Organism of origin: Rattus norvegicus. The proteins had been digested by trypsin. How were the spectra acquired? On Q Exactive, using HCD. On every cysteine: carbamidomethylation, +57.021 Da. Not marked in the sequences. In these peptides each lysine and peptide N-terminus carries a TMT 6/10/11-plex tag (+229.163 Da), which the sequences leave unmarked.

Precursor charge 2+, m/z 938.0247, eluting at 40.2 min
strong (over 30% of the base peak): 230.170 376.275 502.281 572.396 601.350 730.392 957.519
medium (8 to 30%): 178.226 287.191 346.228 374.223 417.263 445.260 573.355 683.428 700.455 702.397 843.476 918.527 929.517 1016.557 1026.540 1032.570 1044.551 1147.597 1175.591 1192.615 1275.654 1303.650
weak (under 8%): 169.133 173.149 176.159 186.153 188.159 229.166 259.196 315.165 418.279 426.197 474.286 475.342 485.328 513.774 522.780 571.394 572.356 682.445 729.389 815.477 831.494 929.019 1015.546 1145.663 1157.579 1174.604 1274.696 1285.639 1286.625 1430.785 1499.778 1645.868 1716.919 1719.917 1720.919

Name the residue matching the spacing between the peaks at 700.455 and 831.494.
A residue mass of 131.040, that of methionine (M), matches the observed gap of 131.039.

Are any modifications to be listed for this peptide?
No, nothing to report.

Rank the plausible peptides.
1. GSAGVELNSMQPVK, 0.99

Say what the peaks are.
y3 at 572.40, b6 at 730.39, y1 at 376.28, whole tag at 230.17, b4 at 502.28, b8 at 957.52, b5 at 601.35, a5 at 573.36, b9 at 1044.55, b7 at 843.48, b11 at 1303.65, b2 at 374.22, b3 at 445.26, y4-NH3 at 683.43, b10 at 1175.59, a6 at 702.40, b9-H2O at 1026.54, b1 at 287.19, y6 at 918.53, a3 at 417.26, precursor-NH3^2+ at 929.52, a10 at 1147.60, y4 at 700.46, a9 at 1016.56, a2 at 346.23, a11 at 1275.65, y7 at 1032.57, b10-H2O at 1157.58, y2 at 475.34, y5 at 831.49, y4-H2O at 682.45, y9 at 1274.70, y8 at 1145.66, precursor-H2O^2+ at 929.02, a1 at 259.20, a7 at 815.48, y7-NH3 at 1015.55, b13 at 1499.78, a4 at 474.29, b11-H2O at 1285.64, b11-NH3 at 1286.63, y11 at 1430.79, internal LNS at 315.17